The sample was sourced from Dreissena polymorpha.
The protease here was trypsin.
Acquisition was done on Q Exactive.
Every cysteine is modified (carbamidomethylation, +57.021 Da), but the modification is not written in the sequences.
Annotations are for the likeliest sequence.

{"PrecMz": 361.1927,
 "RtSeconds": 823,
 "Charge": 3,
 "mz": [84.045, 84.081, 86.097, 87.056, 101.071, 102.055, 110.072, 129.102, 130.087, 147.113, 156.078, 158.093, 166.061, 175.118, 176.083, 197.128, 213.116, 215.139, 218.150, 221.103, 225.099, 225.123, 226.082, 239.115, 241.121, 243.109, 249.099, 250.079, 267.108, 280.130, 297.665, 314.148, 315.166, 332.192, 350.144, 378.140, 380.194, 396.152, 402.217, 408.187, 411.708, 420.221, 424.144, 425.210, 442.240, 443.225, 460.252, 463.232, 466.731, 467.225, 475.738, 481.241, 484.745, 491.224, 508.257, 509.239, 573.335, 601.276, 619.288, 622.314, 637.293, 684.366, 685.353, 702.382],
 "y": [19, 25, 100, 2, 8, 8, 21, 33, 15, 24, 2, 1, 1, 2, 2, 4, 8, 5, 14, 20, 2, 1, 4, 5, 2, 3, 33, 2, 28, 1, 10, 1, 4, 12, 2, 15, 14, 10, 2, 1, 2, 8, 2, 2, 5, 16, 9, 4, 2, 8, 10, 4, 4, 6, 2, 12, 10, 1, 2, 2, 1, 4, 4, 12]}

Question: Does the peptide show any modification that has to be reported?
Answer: No reportable modification.

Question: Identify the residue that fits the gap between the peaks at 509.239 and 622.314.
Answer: The gap equals 113.075 and corresponds to leucine or isoleucine (L/I), which has a residue mass of 113.084.

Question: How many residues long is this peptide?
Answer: Its length is 9 residues.

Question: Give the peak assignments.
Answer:
mz,ion
147.113,y1 +K
218.150,y2 +A
332.192,y3 +N
460.252,y4 +Q
573.335,y5 +I
702.382,y6 +E
420.221,y7²⁺ +H
484.745,y8²⁺ +E
380.194,b3 +LEH
509.239,b4 +E
622.314,b5 +I
129.102,y1-H2O
130.087,y1-NH3
315.166,y3-NH3
442.240,y4-H2O
443.225,y4-NH3
684.366,y6-H2O
685.353,y6-NH3
411.708,y7-NH3²⁺
475.738,y8-H2O²⁺
225.123,b2-H2O
491.224,b4-H2O
215.139,a2
481.241,a4
239.115,EH-CO internal
243.109,QN internal
249.099,EH-H2O internal
267.108,EH internal
314.148,QNA internal
378.140,EHE-H2O internal
396.152,EHE internal
84.045,immonium E-H2O
84.081,immonium K-NH3
86.097,immonium L/I
87.056,immonium N
101.071,immonium Q
102.055,immonium E
110.072,immonium H

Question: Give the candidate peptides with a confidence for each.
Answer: LEHEIQNAK, probability 99%